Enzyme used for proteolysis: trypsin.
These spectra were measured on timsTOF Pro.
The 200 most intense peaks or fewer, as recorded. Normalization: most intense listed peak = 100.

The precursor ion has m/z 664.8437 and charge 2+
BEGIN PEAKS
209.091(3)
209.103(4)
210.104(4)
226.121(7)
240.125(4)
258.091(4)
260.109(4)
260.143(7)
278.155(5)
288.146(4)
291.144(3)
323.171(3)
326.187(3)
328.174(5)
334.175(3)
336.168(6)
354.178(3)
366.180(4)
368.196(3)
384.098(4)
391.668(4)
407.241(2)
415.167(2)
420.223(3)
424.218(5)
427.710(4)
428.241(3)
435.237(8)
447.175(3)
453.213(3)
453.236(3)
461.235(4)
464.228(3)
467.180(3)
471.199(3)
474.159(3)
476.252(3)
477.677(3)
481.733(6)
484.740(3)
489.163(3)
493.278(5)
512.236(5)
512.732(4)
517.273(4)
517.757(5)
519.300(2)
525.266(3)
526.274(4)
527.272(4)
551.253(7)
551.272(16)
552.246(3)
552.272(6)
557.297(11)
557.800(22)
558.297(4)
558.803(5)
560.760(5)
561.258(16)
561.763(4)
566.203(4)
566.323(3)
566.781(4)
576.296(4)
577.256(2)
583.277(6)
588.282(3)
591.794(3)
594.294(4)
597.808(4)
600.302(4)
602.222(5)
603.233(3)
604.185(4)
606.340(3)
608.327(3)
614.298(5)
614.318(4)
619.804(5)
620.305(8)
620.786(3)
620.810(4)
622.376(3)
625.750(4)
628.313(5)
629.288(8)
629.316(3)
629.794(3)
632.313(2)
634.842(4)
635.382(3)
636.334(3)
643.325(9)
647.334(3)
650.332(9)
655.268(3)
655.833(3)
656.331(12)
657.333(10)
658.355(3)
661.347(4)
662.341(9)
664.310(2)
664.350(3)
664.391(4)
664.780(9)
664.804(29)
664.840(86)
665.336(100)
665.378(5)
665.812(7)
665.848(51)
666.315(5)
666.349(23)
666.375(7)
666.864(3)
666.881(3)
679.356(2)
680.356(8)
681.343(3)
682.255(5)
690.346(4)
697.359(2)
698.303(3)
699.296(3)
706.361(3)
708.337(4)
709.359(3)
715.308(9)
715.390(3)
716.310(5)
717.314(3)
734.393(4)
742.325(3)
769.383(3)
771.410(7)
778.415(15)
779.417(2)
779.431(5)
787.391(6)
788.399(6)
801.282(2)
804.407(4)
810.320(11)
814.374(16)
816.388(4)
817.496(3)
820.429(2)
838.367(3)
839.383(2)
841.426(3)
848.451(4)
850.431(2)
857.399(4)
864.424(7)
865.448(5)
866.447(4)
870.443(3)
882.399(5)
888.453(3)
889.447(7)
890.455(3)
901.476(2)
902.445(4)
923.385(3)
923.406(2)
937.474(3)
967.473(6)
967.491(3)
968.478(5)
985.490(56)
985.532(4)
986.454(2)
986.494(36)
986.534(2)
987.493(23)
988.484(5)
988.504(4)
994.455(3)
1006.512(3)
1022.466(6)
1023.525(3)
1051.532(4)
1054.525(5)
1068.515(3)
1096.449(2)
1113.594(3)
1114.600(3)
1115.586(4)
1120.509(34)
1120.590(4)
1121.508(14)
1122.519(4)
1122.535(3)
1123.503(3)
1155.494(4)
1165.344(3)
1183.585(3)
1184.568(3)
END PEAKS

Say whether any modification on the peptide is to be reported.
No, none.

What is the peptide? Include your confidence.
TNKPTHVSWMK
Probability: 99%
Not ruled out: none close

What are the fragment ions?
[(278.16, "y2"), (464.23, "y3"), (551.27, "y4"), (650.33, "y5"), (787.39, "y6"), (888.45, "y7"), (985.49, "y8"), (1113.59, "y9"), (557.30, "y9^2"), (614.32, "y10^2"), (679.36, "b6"), (778.42, "b7"), (865.45, "b8"), (1051.53, "b9"), (526.27, "b9^2"), (591.79, "b10^2"), (260.14, "y2-H2O"), (632.31, "y5-H2O"), (769.38, "y6-H2O"), (870.44, "y7-H2O"), (967.47, "y8-H2O"), (484.74, "y8-NH3^2"), (326.19, "b3-H2O"), (424.22, "b4-NH3"), (525.27, "b5-NH3"), (661.35, "b6-H2O"), (517.27, "b9-H2O^2"), (517.76, "b9-NH3^2"), (583.28, "b10-NH3^2"), (655.83, "precursor-H2O^2"), (656.33, "precursor-NH3^2"), (664.84, "precursor^2"), (336.17, "internal PTH"), (435.24, "internal PTHV"), (552.27, "y4 iso1"), (665.34, "precursor^2 iso1"), (779.42, "b7 iso1"), (788.40, "y6 iso1"), (866.45, "b8 iso1"), (968.48, "y8-H2O iso1"), (986.49, "y8 iso1"), (987.49, "y8 iso2"), (988.50, "y8 iso3"), (1114.60, "y9 iso1")]

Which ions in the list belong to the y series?
y2, y3, y4, y5, y6, y7, y8, y9 and y10.